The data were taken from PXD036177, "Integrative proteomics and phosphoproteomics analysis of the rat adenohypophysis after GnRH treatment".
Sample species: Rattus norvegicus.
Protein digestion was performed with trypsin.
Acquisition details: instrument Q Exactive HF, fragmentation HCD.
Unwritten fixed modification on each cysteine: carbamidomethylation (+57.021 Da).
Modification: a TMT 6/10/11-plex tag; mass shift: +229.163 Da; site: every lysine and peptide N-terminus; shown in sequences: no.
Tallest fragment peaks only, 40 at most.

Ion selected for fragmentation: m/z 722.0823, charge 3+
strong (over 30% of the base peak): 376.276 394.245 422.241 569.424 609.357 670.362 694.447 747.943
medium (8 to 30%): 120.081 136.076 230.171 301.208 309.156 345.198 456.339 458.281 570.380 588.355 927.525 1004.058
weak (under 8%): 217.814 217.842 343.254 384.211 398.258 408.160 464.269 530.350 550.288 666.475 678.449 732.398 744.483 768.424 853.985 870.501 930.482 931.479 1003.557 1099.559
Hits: not identified
Precursor neutral mass: 2163.225 Da